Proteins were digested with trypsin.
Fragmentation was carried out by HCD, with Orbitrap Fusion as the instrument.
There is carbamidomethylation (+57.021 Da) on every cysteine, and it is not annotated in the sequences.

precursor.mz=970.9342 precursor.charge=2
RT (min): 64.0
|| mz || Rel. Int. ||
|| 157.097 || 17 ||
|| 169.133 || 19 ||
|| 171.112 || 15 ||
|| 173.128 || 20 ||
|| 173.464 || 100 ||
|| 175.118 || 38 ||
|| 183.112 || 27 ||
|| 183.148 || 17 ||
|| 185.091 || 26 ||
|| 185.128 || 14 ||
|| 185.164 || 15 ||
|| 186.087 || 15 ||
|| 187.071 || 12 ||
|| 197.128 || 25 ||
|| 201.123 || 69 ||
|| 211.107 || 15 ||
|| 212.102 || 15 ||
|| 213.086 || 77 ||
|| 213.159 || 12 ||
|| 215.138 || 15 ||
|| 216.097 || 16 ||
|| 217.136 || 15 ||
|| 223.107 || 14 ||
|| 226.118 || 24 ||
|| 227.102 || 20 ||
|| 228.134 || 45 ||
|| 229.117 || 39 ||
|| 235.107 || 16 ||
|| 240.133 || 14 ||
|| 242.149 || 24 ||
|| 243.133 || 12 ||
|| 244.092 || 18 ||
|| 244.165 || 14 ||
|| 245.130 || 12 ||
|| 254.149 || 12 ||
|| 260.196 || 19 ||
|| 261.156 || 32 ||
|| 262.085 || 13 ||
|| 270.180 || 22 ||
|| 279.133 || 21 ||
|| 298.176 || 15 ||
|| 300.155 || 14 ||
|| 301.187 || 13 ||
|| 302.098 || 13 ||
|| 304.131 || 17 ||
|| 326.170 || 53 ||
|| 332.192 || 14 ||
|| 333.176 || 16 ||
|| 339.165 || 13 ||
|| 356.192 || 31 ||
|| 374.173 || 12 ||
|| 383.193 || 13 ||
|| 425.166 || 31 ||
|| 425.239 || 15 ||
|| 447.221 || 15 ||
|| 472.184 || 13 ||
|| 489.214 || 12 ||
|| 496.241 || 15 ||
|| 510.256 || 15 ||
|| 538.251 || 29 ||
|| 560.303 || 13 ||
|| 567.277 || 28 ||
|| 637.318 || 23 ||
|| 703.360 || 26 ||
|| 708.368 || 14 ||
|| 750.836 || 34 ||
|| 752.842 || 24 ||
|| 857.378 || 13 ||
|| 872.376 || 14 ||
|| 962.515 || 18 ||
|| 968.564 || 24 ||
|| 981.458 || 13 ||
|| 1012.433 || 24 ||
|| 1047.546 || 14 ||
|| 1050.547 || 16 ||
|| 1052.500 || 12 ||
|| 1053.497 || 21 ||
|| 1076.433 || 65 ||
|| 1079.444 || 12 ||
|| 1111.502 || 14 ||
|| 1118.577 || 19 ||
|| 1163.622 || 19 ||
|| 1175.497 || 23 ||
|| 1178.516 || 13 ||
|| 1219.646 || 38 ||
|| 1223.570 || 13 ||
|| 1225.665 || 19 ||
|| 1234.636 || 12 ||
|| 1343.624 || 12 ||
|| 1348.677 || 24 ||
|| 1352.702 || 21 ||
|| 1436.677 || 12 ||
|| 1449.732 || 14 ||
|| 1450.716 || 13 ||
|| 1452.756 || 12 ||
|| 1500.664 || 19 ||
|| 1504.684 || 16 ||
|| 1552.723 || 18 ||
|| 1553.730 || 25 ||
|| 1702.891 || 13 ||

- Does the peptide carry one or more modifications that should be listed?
  Yes - oxidation on M10.

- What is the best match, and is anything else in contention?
  EVPDPDLVGM(ox)FYDDANK
Match probability: 99%

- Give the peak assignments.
    201.123 a2
  1076.433 y9
  326.170 b3
  229.117 b2
  750.836 y13++
  261.156 y2
  425.166 int(PDPD)
  538.251 b5
  1012.433 y9-CH4SO
  637.318 int(PDPDLV)
  1175.497 y10
  270.180 int(LVG)
  1500.664 y13
  304.131 int(VGM(ox))
  298.176 a3
  425.239 int(PDLV)
  211.107 b2-H2O
  510.256 a5
  447.221 y4
  332.192 y3
  1111.502 y10-CH4SO
  872.376 y7
  302.098 int(DDA)

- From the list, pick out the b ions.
  b2, b3 and b5.

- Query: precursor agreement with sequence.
  With a calculated m/z of 970.9328, the error comes to +1.5 ppm.

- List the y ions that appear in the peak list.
  y2, y3, y4, y7, y9, y10 and y13.

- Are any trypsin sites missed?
  Missed sites: 0.